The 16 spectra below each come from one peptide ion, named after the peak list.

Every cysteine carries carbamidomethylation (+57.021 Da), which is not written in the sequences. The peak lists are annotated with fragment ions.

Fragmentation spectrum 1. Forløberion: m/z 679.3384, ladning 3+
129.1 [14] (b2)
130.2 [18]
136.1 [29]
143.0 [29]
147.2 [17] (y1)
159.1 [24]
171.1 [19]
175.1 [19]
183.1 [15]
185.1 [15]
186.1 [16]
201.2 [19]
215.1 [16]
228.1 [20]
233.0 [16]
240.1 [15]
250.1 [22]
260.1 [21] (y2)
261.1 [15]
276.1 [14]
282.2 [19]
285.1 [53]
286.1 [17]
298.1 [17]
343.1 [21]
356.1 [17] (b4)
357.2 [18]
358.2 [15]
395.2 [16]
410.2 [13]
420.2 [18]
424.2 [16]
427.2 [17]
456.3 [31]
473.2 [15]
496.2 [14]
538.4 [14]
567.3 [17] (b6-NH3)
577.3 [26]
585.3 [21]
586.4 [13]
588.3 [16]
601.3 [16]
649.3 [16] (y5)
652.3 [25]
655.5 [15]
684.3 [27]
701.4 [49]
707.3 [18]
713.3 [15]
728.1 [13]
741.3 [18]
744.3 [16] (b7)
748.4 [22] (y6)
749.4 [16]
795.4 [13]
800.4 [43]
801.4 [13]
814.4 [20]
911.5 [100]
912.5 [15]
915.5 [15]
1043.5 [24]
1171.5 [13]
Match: GAINIDCITSDQVEIM[Oxidation]LK
Confidence in the match: 90%
Modified residues: oxidation on M16 | Chemical formula: C85H146N22O31S2 | Backbone bonds with an ion: 7 of 17 | Protein's organism: Trichodesmium erythraeum | Neutral mass: 2034.993 Da

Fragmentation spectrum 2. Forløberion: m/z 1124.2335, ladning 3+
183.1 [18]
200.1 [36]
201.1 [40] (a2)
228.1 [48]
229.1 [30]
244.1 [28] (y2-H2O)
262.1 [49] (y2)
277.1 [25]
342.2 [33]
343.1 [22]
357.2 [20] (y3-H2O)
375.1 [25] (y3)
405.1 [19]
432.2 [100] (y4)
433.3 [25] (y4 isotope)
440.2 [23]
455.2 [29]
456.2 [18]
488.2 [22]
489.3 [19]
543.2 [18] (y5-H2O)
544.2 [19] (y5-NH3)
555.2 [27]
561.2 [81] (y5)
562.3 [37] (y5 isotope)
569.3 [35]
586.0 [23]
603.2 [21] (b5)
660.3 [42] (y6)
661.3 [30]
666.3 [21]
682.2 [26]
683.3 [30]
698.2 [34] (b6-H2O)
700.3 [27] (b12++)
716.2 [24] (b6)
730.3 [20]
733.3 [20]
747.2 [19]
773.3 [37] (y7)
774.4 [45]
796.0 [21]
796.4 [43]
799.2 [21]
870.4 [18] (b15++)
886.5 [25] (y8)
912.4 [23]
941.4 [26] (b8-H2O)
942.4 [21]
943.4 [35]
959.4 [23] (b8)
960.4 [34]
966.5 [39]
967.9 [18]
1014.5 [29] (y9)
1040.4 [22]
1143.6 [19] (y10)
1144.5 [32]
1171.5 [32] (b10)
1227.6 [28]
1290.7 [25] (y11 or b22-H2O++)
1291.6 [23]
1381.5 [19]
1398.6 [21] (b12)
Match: EVMENLKDPDININIDQVM[Oxidation]EQLLVEGIDK
Confidence in the match: 99%
Modified residues: oxidation on M19 | Chemical formula: C144H240N36O52S2 | Backbone bonds with an ion: 15 of 28 | Protein's organism: Trichodesmium erythraeum | Neutral mass: 3369.679 Da

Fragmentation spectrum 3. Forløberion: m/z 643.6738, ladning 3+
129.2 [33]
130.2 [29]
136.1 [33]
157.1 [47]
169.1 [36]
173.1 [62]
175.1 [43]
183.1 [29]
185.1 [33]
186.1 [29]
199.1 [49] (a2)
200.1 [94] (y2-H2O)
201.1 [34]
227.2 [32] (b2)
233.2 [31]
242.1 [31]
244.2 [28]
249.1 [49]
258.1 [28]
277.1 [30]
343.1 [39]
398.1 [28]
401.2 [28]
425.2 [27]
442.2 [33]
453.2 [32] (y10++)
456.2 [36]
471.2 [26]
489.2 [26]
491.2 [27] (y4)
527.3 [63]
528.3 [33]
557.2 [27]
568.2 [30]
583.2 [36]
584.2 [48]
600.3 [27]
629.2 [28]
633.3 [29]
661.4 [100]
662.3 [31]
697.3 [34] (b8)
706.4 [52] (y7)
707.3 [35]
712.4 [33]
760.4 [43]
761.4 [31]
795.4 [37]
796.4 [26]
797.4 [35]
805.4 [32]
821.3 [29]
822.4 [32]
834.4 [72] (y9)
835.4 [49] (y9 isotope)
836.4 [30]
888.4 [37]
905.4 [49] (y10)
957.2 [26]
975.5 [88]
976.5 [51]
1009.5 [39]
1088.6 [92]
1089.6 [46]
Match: LIDAGVGAIDVAGAGGTSWAK
Confidence in the match: 90%
Modified residues: none | Chemical formula: C85H137N23O28 | Backbone bonds with an ion: 6 of 20 | Protein's organism: Trichodesmium erythraeum | Neutral mass: 1928.000 Da

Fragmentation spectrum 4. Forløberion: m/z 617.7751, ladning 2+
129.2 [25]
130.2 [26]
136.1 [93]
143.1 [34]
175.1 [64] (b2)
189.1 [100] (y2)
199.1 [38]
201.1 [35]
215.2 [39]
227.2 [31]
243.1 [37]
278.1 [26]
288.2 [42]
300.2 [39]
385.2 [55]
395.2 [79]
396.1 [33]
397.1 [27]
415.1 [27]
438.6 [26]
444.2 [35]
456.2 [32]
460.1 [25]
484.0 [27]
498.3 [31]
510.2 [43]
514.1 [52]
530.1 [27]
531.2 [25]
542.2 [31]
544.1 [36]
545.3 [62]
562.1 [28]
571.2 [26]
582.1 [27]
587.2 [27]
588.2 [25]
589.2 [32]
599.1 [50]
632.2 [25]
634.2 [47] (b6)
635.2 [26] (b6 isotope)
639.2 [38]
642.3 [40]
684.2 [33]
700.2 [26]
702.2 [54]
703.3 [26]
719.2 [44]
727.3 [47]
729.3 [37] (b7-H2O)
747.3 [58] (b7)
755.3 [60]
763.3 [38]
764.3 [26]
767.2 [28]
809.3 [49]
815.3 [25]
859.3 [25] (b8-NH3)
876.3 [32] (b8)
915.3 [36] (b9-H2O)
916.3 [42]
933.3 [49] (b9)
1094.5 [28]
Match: SSNDDDLEGLLG
Confidence in the match: 90%
Modified residues: none | Chemical formula: C49H79N13O24 | Backbone bonds with an ion: 6 of 11 | Protein's organism: Trichodesmium erythraeum | Neutral mass: 1233.536 Da

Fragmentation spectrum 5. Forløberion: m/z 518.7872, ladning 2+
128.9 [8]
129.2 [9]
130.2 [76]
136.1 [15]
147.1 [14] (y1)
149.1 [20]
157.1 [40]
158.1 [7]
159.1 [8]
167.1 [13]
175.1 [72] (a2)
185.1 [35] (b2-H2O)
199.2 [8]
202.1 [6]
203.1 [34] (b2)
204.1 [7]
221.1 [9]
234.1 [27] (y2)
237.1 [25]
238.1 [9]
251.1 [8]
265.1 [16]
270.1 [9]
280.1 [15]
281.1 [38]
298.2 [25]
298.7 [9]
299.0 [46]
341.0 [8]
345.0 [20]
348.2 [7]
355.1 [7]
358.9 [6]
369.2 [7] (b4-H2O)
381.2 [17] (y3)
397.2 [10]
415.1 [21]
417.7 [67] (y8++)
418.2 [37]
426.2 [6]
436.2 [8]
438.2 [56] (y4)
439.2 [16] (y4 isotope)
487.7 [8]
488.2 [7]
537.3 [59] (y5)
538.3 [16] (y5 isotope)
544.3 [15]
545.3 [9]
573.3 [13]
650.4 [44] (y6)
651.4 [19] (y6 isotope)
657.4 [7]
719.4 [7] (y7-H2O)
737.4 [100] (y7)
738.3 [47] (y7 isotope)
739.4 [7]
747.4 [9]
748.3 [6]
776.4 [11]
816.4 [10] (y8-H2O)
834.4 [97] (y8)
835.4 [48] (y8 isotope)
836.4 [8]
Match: TTPSIVGFSK
Confidence in the match: 99%
Modified residues: none | Chemical formula: C47H77N11O15 | Backbone bonds with an ion: 8 of 9 | Protein's organism: Trichodesmium erythraeum | Neutral mass: 1035.560 Da

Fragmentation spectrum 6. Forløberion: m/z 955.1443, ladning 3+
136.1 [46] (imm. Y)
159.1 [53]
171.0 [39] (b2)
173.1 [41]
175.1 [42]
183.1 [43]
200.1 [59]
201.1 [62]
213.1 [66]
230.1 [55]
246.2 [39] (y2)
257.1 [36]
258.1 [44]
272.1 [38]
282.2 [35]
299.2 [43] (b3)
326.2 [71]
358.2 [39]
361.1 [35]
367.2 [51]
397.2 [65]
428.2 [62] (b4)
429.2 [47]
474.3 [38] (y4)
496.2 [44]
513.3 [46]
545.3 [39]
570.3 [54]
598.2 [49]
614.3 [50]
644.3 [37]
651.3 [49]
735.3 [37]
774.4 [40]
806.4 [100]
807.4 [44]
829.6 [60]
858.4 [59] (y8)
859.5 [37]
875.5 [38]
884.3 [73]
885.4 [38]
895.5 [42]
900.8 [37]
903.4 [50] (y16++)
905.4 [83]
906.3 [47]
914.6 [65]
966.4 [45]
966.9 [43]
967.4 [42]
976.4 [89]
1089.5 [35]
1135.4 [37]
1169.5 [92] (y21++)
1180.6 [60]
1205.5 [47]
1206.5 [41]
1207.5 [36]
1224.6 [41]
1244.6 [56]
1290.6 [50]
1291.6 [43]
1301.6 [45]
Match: VAQEVGMTQDSYTVMHLDLASLEVVK
Confidence in the match: 90%
Modified residues: none | Chemical formula: C124H203N31O42S2 | Backbone bonds with an ion: 8 of 25 | Protein's organism: Trichodesmium erythraeum | Neutral mass: 2862.411 Da

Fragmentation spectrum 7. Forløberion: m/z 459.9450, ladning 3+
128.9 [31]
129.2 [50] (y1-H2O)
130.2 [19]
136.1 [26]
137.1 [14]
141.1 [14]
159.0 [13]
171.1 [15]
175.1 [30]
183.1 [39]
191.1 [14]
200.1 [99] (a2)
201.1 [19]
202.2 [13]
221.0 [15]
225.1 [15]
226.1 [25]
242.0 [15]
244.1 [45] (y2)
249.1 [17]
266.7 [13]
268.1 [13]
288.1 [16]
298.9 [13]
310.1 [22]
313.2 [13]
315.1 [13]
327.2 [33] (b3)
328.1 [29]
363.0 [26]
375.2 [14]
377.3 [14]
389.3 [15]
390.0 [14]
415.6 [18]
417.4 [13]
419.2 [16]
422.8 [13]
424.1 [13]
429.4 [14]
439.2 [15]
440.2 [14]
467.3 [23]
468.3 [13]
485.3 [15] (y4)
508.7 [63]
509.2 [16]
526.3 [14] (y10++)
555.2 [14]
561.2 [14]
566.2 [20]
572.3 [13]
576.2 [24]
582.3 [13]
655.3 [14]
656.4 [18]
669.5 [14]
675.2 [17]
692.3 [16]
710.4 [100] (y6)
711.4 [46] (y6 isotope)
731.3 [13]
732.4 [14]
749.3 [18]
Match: NLVAAAKPQLQPK
Confidence in the match: 90%
Modified residues: none | Chemical formula: C62H108N18O17 | Backbone bonds with an ion: 4 of 12 | Protein's organism: Trichodesmium erythraeum | Neutral mass: 1376.813 Da

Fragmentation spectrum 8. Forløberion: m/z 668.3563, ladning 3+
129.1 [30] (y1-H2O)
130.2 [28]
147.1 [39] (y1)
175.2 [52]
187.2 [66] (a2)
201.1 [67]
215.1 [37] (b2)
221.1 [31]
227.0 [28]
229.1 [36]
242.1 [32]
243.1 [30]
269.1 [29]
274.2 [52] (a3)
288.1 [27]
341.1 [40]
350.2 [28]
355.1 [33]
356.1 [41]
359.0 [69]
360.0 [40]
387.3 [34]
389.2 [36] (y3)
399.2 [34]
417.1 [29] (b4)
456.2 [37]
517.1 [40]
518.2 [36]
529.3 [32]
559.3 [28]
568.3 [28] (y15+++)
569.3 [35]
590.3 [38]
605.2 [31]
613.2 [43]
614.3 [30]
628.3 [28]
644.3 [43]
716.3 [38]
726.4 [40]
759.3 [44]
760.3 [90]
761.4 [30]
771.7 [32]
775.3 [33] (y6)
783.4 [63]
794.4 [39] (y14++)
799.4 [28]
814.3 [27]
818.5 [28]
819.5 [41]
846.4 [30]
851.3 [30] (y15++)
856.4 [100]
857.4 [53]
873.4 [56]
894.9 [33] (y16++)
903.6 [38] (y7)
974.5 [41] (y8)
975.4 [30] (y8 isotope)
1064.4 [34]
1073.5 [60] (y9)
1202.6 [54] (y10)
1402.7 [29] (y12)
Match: ITSDLASLEVAKQEELEK
Confidence in the match: 99%
Modified residues: none | Chemical formula: C86H147N21O33 | Backbone bonds with an ion: 11 of 17 | Protein's organism: Trichodesmium erythraeum | Neutral mass: 2002.047 Da

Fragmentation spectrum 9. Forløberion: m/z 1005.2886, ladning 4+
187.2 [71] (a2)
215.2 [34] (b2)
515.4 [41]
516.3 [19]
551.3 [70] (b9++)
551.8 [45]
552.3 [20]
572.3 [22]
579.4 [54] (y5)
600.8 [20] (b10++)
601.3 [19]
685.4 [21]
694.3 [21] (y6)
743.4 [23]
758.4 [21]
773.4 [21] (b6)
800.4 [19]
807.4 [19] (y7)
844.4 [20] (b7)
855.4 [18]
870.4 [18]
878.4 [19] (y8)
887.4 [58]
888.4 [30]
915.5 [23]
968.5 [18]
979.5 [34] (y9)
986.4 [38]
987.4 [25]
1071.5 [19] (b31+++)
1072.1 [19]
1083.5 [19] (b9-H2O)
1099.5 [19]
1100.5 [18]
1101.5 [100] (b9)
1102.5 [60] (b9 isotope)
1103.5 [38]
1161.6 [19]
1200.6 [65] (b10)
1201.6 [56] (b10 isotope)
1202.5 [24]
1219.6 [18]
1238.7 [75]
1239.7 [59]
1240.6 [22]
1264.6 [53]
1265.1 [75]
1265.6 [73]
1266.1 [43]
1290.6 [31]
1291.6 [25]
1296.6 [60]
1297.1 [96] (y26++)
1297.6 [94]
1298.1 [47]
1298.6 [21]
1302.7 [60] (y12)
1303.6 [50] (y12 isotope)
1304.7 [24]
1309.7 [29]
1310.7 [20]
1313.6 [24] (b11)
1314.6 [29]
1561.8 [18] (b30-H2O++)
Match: TIWDKEAQEVILPSTTGQLGILGGHAPLLTALDTGVM[Oxidation]R
Confidence in the match: 90%
Modified residues: oxidation on M37 | Chemical formula: C178H293N47O56S | Backbone bonds with an ion: 13 of 37 | Protein's organism: Trichodesmium erythraeum | Neutral mass: 4017.125 Da

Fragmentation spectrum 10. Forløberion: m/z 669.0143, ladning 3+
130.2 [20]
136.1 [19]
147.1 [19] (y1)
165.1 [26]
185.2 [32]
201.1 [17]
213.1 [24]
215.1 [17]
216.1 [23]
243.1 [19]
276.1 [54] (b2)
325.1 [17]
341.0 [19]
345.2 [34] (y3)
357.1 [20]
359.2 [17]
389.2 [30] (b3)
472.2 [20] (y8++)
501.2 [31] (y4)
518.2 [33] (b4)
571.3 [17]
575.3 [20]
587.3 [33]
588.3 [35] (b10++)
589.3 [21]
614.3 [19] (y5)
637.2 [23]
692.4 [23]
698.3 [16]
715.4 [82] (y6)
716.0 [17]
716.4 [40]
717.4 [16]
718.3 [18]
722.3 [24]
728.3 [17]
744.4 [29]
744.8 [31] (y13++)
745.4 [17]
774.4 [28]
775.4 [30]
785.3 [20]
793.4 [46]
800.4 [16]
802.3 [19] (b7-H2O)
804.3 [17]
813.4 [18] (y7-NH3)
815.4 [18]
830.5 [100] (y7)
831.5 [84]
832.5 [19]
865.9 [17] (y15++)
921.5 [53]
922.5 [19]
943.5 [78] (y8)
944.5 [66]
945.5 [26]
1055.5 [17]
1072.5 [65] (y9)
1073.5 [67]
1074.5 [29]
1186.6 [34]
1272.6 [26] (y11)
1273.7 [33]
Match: M[Oxidation]QLESQSLELDTLRPTK
Confidence in the match: 99%
Modified residues: oxidation on M1 | Chemical formula: C84H145N23O31S | Backbone bonds with an ion: 12 of 16 | Protein's organism: Trichodesmium erythraeum | Neutral mass: 2004.021 Da

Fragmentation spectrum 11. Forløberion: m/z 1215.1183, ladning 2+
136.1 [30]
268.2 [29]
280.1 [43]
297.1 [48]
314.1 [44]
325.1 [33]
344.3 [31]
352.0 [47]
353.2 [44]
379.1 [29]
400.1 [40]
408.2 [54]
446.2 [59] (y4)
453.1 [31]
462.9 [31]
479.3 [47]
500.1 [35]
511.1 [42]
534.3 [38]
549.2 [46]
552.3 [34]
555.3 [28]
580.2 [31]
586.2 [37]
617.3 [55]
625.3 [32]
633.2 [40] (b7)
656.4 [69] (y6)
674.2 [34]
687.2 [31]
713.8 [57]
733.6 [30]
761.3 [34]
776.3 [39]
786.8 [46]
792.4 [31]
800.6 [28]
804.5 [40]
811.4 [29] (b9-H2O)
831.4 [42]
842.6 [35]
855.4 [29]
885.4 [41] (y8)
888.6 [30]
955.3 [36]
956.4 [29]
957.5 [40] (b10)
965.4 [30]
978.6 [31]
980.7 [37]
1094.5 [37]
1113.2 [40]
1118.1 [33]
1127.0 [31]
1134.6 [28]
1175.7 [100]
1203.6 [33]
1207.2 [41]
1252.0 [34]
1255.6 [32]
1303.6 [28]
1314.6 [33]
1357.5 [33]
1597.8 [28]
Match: SNGTTATPVQAFGQIADNPIGLEK
Confidence in the match: 90%
Modified residues: none | Chemical formula: C105H169N29O37 | Backbone bonds with an ion: 5 of 23 | Protein's organism: Trichodesmium erythraeum | Neutral mass: 2428.222 Da

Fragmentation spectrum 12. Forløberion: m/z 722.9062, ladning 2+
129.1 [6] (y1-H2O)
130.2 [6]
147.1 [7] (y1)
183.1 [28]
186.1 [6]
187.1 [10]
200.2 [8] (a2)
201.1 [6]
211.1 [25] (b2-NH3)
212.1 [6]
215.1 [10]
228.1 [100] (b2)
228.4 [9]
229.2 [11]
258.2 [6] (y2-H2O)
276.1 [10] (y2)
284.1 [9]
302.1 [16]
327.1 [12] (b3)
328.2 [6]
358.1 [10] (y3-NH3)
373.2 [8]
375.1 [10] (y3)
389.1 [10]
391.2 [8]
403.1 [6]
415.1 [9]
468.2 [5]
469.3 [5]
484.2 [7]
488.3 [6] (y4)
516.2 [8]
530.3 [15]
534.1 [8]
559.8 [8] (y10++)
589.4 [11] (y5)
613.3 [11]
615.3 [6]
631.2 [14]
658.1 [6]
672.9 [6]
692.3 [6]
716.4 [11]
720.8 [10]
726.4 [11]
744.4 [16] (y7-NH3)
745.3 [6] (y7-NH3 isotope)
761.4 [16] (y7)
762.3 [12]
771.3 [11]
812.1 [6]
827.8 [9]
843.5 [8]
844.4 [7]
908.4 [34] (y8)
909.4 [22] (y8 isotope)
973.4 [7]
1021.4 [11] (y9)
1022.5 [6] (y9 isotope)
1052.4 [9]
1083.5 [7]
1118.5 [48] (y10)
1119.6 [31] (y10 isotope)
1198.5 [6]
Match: INVPIFGDTIVEK
Confidence in the match: 99%
Modified residues: none | Chemical formula: C67H109N15O20 | Backbone bonds with an ion: 10 of 12 | Protein's organism: Trichodesmium erythraeum | Neutral mass: 1443.798 Da

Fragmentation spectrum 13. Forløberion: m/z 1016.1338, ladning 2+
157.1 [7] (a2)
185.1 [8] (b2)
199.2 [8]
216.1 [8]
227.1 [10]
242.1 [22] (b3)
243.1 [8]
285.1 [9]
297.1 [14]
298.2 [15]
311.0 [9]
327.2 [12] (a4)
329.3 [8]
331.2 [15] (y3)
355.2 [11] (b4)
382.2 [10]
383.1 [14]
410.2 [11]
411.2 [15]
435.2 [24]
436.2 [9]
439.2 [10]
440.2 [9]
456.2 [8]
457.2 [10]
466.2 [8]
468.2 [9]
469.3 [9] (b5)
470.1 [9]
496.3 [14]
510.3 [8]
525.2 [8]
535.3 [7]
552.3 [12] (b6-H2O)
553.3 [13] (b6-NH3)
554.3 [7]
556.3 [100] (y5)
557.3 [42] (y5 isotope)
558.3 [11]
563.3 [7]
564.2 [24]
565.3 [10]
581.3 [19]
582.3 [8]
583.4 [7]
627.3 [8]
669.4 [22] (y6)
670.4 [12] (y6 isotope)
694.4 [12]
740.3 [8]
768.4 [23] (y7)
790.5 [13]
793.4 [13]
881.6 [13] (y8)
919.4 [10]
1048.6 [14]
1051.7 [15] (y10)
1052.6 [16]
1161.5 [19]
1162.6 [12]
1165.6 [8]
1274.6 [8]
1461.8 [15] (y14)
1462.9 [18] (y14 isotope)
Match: ALGLNTPLSLGLIVLPQALK
Confidence in the match: 99%
Modified residues: none | Chemical formula: C95H167N23O25 | Backbone bonds with an ion: 11 of 19 | Protein's organism: Trichodesmium erythraeum | Neutral mass: 2030.253 Da

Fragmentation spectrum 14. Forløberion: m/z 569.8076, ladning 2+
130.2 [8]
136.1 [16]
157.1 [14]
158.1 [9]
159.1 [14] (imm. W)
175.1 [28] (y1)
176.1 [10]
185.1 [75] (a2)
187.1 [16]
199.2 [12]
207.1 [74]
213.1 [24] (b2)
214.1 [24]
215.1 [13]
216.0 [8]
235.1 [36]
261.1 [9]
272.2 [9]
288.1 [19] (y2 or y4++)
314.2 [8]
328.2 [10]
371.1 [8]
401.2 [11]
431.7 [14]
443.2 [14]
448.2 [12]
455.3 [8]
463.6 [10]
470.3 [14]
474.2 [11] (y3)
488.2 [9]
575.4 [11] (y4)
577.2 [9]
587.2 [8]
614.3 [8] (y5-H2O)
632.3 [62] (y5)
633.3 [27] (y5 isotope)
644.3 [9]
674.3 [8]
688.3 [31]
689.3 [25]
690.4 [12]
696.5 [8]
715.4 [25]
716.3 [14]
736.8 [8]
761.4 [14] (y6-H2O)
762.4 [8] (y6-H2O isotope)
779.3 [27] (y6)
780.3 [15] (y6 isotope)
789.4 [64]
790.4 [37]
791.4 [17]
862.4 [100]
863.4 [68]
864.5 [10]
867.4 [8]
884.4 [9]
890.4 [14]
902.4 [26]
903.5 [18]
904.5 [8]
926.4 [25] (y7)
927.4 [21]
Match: VIFM[Oxidation]GTWIR
Confidence in the match: 99%
Modified residues: oxidation on M4 | Chemical formula: C54H83N13O12S | Backbone bonds with an ion: 6 of 8 | Protein's organism: Trichodesmium erythraeum | Neutral mass: 1137.601 Da

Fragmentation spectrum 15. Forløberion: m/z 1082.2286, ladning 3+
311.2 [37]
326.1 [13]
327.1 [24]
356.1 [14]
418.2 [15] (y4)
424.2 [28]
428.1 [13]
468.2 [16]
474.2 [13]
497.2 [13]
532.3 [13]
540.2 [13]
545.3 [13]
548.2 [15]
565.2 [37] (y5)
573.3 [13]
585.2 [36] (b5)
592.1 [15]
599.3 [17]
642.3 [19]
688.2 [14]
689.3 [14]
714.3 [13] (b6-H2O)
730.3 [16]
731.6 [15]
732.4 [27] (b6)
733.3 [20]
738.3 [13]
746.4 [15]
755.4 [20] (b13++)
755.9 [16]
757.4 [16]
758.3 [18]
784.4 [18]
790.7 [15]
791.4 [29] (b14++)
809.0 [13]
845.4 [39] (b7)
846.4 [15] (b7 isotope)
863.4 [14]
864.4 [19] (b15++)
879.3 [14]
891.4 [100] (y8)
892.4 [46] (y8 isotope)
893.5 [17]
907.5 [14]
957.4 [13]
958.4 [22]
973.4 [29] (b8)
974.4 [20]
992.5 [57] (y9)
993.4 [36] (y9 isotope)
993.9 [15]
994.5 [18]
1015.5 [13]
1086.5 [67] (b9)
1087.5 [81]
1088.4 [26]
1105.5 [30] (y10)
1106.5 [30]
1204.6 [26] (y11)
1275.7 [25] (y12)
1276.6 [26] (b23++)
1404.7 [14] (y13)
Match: GDHFQFIQLPVNLAM[Oxidation]LEAVITPTQFVDGK
Confidence in the match: 99%
Modified residues: oxidation on M15 | Chemical formula: C149H230N36O43S | Backbone bonds with an ion: 17 of 28 | Protein's organism: Trichodesmium erythraeum | Neutral mass: 3243.664 Da

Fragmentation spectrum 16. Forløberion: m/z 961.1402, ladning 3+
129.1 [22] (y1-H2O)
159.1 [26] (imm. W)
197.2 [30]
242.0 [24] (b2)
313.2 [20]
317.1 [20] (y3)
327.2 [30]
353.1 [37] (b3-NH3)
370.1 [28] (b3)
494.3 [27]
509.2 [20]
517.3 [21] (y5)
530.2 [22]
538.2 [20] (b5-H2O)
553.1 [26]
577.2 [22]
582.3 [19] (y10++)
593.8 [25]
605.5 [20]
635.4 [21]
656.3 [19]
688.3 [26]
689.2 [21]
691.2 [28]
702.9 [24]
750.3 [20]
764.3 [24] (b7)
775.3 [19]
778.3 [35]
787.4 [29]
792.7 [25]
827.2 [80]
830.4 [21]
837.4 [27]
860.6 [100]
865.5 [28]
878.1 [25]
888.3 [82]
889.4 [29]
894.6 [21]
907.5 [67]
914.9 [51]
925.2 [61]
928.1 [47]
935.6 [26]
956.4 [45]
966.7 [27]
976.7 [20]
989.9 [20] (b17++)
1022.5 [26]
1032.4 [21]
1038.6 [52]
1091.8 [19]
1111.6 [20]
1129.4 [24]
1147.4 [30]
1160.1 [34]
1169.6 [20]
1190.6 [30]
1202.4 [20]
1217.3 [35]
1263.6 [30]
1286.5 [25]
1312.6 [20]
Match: QLQVSHAFHSPLM[Oxidation]EPM[Oxidation]LAEWEAVAK
Confidence in the match: 90%
Modified residues: oxidation on M13 and oxidation on M16 | Chemical formula: C129H197N33O38S2 | Backbone bonds with an ion: 7 of 24 | Neutral mass: 2880.399 Da

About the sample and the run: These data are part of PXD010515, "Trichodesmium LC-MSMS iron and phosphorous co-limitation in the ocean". In terms of species, the sample is from Trichodesmium erythraeum IMS101. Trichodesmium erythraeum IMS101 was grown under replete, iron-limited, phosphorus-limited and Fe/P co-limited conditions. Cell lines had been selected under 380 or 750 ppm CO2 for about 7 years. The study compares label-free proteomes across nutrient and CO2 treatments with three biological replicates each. The protease used was trypsin. Which instrument? Orbitrap Fusion. MS2 resolution: low (0.5 m/z tolerance).